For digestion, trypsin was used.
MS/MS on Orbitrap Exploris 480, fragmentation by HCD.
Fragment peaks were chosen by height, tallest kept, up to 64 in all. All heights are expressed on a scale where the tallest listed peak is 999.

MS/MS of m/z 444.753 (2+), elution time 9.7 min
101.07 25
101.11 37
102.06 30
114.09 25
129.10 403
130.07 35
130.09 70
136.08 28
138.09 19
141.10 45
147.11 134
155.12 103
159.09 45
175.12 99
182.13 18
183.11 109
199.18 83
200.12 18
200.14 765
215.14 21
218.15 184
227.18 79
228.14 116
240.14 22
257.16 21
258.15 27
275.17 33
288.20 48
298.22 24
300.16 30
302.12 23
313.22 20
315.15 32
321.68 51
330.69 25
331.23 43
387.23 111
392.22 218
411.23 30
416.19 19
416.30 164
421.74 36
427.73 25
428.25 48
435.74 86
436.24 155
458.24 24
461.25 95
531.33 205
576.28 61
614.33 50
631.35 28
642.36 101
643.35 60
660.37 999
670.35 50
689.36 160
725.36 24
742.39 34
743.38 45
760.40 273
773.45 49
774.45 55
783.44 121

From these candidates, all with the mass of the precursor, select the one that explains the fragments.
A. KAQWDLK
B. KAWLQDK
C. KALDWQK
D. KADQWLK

Choice C (KALDWQK).

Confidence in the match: 99%
Peak assignments: 101.07 [Q immonium] | 101.11 [a1] | 129.10 [y1-H2O] | 130.09 [y1-NH3] | 147.11 [y1] | 159.09 [W immonium] | 182.13 [b2-H2O] | 183.11 [b2-NH3] | 200.14 [b2] | 257.16 [y2-H2O] | 258.15 [y2-NH3] | 275.17 [y2] | 300.16 [int. ALD] | 313.22 [b3] | 411.23 [b4-NH3] | 428.25 [b4] | 436.24 [p-NH3++] | 461.25 [y3] | 576.28 [y4] | 614.33 [b5] | 689.36 [y5] | 725.36 [b6-NH3] | 742.39 [b6] | 743.38 [y6-NH3] | 760.40 [y6]